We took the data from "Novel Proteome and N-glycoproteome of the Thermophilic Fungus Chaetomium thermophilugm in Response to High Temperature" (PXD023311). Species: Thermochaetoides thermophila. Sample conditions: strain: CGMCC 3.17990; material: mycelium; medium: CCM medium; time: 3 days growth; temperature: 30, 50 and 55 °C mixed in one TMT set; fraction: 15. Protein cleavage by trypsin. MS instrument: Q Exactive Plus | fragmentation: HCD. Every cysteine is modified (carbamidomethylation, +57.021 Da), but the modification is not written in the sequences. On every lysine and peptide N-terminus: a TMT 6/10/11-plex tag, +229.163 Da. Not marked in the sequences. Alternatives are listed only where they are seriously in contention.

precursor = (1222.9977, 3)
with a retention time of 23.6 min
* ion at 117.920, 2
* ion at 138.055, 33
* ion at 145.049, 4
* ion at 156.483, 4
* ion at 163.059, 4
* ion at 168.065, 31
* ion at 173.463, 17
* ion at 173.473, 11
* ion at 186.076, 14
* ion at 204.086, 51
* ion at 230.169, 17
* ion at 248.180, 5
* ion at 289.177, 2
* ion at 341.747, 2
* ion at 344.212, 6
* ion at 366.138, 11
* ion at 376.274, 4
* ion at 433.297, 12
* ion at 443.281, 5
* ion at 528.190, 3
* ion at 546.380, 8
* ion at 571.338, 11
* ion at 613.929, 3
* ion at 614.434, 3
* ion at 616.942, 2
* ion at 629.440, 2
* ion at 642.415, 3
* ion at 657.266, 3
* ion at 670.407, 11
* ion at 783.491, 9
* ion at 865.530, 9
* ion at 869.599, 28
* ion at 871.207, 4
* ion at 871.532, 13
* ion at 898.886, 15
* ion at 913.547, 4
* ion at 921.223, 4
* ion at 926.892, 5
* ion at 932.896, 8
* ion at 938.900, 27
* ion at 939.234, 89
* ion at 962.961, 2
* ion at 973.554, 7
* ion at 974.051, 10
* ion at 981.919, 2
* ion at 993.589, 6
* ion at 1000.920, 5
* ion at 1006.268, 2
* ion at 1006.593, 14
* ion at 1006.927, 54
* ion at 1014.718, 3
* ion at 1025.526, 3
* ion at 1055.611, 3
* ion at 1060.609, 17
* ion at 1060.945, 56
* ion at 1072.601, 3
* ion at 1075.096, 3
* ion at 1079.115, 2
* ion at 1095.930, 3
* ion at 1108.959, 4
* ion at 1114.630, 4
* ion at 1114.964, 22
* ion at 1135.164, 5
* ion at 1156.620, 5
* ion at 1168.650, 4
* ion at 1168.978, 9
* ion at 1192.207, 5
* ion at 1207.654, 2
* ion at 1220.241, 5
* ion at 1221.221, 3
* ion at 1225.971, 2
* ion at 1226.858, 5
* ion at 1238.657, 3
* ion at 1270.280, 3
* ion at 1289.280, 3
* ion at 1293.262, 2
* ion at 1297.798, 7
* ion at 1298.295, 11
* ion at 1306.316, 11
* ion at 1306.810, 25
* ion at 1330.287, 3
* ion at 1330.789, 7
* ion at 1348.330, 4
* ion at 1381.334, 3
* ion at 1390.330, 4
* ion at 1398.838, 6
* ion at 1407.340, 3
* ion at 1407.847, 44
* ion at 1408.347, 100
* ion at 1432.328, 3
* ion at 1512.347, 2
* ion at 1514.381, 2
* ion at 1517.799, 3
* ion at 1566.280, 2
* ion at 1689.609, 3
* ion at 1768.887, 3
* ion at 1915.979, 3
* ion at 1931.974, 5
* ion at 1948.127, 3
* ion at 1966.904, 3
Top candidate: NVQVLSSN(+1054.37)NTVKPLIIGK via the M+1 peak
Conf.: 90%
Other possibilities: none
Molecular formula: C149[13C]12H276N29[15N]3O62 | Theoretical neutral mass: 3664.9741 Da | Intensity explained: 72% | Cleavages seen: 10 of 17 | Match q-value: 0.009 | Source protein: Endonuclease/exonuclease/phosphatase domain-containing protein (CTHT_0064350, G0SEN2) | Position in protein: 116-133 | Order not fixed by the main ion series: S6-V11, P13-I15
Fragment matches: 376.274 = y1+, 433.297 = y2+, 546.380 = y3+, 869.599 = y6+, 1226.858 = y7+, 613.929 = y7++, 344.212 = b1+, 443.281 = b2+, 571.338 = b3+, 670.407 = b4+, 783.491 = b5+, 642.415 = a4+, 138.055 = ox HexNAc fragment, 168.065 = ox HexNAc-2H2O, 186.076 = ox HexNAc-H2O, 204.086 = ox HexNAc, 366.138 = ox HexHexNAc, 528.190 = ox Hex2HexNAc, 871.207 = Y0+++, 938.900 = Y1+++, 1006.593 = Y2+++, 1060.609 = Y3+++, 1114.630 = Y4+++, 1168.650 = Y5+++, 1306.316 = Y0++, 1407.847 = Y1++, 230.169 = cleaved tag, 614.434 = y7++ 13C, 939.234 = Y1+++ 13C, 1006.927 = Y2+++ 13C, 1060.945 = Y3+++ 13C, 1114.964 = Y4+++ 13C, 1168.978 = Y5+++ 13C, 1306.810 = Y0++ 13C, 1408.347 = Y1++ 13C